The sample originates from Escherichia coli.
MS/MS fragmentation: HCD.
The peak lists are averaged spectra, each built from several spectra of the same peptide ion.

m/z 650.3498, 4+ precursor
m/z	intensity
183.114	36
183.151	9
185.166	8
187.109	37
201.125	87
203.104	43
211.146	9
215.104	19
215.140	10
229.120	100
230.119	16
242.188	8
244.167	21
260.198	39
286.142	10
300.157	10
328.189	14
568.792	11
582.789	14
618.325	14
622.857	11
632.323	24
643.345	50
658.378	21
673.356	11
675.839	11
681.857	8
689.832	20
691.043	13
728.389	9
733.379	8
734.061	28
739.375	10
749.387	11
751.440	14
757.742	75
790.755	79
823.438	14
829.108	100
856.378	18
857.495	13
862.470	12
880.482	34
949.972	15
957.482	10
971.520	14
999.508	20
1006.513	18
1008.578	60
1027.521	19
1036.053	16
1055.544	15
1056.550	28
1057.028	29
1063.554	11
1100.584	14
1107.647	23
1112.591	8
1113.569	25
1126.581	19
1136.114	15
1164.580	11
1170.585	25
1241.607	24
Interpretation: IDVAEELDRLEAHVKETYNILK (99%)
Chemical formula: C115H188N30O38
Monoisotopic mass: 2597.3701 Da
Explained intensity: 55%
Species: Escherichia coli
Stretches of unproven order: E6-D8, R9-E11, T17-Y18, L21-K22
Ion assignments:
  229.120 b2+
  829.108 y21+++
  201.125 a2+
  757.742 y19+++
  1008.578 y8+
  260.198 y2+
  187.109 internal DV-CO
  880.482 y7+
  1056.550 b18++
  734.061 y18+++
  1113.569 b19++
  1107.647 y9+
  658.378 y11++
  244.167 y4++
  215.104 internal DV
  230.119 b2+ isotope
  1136.114 y19++
  1100.584 y18++
  751.440 y6+
  328.189 b3+
  691.043 y17+++
  857.495 y14++
  862.470 y7-H2O+
  622.857 y10++
  300.157 internal VAE
  286.142 internal DVA
  242.188 y2-H2O+